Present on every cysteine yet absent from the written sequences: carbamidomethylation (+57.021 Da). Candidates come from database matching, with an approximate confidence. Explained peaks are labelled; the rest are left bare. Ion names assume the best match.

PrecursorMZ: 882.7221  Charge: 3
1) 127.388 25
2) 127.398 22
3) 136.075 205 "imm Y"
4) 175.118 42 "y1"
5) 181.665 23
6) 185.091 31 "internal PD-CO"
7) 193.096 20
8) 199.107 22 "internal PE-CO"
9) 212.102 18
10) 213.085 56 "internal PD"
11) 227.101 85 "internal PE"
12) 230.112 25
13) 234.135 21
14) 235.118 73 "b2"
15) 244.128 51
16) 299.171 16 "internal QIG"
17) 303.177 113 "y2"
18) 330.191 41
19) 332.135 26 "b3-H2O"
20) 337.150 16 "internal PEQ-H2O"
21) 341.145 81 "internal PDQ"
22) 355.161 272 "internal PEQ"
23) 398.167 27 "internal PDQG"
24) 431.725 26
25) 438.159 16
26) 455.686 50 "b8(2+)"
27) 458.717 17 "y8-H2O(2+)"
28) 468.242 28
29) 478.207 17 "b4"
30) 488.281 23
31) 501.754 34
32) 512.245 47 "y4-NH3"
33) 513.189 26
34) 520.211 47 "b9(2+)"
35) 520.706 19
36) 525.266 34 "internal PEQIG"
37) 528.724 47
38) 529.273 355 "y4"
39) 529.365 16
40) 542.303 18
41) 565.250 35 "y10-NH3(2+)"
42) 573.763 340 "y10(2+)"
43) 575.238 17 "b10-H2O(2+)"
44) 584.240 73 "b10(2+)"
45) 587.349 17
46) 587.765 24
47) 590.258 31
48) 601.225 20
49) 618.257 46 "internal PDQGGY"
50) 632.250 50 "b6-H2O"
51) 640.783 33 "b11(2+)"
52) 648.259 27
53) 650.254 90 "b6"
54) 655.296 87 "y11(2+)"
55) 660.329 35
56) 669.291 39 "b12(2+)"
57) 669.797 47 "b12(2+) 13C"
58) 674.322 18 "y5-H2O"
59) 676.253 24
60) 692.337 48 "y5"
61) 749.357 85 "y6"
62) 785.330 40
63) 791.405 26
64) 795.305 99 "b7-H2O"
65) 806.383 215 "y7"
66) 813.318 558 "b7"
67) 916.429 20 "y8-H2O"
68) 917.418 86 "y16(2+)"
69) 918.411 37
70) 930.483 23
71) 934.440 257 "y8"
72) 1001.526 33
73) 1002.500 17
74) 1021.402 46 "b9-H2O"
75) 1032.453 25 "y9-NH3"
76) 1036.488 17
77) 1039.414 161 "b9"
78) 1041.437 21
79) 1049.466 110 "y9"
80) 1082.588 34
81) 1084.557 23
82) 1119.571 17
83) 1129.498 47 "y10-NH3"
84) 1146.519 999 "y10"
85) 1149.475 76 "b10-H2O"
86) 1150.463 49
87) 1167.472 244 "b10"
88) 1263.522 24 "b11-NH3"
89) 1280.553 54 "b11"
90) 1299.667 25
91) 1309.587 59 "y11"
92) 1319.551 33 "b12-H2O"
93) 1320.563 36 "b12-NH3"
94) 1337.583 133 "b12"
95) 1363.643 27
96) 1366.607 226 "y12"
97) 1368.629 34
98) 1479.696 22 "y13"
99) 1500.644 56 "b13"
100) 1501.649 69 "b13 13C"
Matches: {"HPDQGDYPEQIGYPDQGGYPEQR": 0.99}
PTMs: none
Chemical formula: C115H160N32O41
Mass error: +1.0 ppm
Cleavages seen: 18 of 22
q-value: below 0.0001
Organism: Mycobacterium tuberculosis
Residues the ladder does not order: H1-P2, D3-Q4, G5-D6, P20-E21

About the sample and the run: The biological material was derived from Mycobacterium tuberculosis H37Rv. For digestion, trypsin was used. These spectra were measured on Orbitrap Eclipse.